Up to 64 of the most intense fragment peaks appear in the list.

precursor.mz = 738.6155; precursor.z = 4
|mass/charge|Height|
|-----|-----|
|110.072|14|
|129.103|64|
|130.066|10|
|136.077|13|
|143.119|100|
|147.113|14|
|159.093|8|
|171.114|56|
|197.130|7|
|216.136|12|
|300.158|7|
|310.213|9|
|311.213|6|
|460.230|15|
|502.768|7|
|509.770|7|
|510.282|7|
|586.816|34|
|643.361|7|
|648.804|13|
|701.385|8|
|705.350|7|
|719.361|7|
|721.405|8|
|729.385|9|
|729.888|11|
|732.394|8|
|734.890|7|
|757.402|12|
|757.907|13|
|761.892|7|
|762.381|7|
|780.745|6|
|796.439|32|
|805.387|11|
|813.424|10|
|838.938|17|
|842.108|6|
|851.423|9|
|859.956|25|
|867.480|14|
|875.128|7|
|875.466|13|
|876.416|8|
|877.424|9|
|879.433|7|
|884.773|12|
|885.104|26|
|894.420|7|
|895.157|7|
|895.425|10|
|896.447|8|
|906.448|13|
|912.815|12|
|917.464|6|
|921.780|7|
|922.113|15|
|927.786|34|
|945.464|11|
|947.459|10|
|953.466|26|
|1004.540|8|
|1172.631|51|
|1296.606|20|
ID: AVETGRM[Oxidation]WVNDYNNLPAHAPFGGYKK
Match confidence: 0.90
Other contenders: none found
Modified residues: oxidation on M7
Elemental formula: C133H195N37O38S
Error: +4.9 ppm
Share of listed intensity explained: 60%
Cleavages seen: 13 of 25
Stretches of unproven order: A1-V2, T4-W8, P16-A17, P20-K25
Marked peaks: 147.113 [y1] | 796.439 [y7] | 867.480 [y8] | 1004.540 [y9] | 502.768 [y9++] | 1172.631 [y11] | 586.816 [y11++] | 643.361 [y12++] | 757.402 [y14++] | 838.938 [y15++] | 896.447 [y16++] | 953.466 [y17++] | 884.773 [y23+++] | 927.786 [y24+++] | 171.114 [b2] | 300.158 [b3] | 947.459 [b8] | 129.103 [y1-H2O] | 143.119 [a2] | 110.072 [immonium H] | 136.077 [immonium Y] | 159.093 [immonium W] | 757.907 [y14++ 13C] | 885.104 [y23+++ 13C]

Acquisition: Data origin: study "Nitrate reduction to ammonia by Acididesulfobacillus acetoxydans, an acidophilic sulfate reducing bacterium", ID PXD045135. This sample is of Acididesulfobacillus acetoxydans origin. Recorded for this sample: strain: DSM 29876; material: cells; medium: anoxic basal medium with glycerol and yeast extract; time: mid-exponential phase; treatment: sulfate as electron acceptor (20 mM sulfate). Proteolysis: trypsin. MS/MS on Orbitrap Exploris 480, fragmentation by HCD.